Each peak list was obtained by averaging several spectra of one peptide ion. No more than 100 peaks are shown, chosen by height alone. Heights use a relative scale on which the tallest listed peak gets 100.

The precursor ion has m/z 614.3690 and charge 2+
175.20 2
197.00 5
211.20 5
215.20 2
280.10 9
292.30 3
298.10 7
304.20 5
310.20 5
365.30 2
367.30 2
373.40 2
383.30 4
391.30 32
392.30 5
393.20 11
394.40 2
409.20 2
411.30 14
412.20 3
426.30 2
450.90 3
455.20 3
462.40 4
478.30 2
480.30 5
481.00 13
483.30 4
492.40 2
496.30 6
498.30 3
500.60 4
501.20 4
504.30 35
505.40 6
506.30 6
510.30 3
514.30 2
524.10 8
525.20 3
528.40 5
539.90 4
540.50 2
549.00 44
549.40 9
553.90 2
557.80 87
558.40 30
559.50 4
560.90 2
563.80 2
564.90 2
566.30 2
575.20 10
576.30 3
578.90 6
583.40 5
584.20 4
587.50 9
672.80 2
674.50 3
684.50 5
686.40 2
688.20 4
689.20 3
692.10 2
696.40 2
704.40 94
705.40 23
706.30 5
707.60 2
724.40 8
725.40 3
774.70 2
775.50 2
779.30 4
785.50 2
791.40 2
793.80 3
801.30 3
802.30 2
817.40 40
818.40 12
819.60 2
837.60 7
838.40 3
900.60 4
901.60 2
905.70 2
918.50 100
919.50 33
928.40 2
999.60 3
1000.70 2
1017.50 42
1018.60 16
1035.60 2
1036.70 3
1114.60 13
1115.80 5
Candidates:
- IPVTLSILSER [99%]
Mods: none; Chemical formula: C55H98N14O17; Monoisotopic mass: 1226.7234 Da; Order not fixed by the main ion series: S6-I7, E10-R11
Peak identities: y2 at 304.20; y3 at 391.30; y4 at 504.30; y6 at 704.40; y7 at 817.40; y8 at 918.50; y9 at 1017.50; y10 at 1114.60; y10 2+ at 557.80; b2 at 211.20; b3 at 310.20; b4 at 411.30; b5 at 524.10; b7 at 724.40; b8 at 837.60; y6-H2O at 686.40; y9-H2O at 999.60; y10-H2O 2+ at 549.00; b3-H2O at 292.30; b4-H2O at 393.20; b10-H2O at 1035.60; a4 at 383.30; y3 isotope at 392.30; b4-H2O isotope at 394.40; b4 isotope at 412.20; y4 isotope at 505.40; b5 isotope at 525.20; y6 isotope at 705.40; b7 isotope at 725.40; y7 isotope at 818.40; b8 isotope at 838.40; y8 isotope at 919.50; y9-H2O isotope at 1000.70; y9 isotope at 1018.60

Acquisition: Species: Schizosaccharomyces pombe. Fragmentation method: CID. Fragments were measured at unit resolution, so match them within 0.5 m/z.